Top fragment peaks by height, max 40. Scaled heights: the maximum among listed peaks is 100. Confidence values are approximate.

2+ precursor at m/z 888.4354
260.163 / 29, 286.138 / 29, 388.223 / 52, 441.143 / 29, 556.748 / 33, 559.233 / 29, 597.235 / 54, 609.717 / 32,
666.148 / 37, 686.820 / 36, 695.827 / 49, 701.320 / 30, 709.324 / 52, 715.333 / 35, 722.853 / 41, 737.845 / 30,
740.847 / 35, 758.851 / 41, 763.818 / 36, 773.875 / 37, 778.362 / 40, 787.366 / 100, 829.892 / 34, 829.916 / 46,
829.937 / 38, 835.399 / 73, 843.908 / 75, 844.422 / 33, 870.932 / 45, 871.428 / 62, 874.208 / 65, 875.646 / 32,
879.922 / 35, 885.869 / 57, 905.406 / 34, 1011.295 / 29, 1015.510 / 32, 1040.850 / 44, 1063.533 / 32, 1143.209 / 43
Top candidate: VSQDEGVRPSTTMQGLA
Probability correct: 90%
Formula: C72H122N22O28S
Precursor mass error: +2.4 ppm
Matched intensity: 40%
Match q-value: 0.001
Residues whose order the peaks leave open: V1-E5, G6-V7, P9-M13
Fragment ions: 260.163 is y3; 388.223 is y4; 559.233 is b5; 715.333 is b7; 871.428 is b8; 758.851 is b14++; 787.366 is b15++; 843.908 is b16++; 722.853 is y14-NH3++; 829.892 is y16-H2O++; 778.362 is b15-H2O++; 835.399 is b16-NH3++; 879.922 is prec-NH3++; 286.138 is int. EGV

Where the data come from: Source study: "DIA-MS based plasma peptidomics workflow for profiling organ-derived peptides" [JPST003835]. The sample analysed here came from Mus musculus. Conditions of this sample: material: liver; extract: endogenous peptide extract. No protease was used to prepare these peptides. Which instrument? timsTOF HT.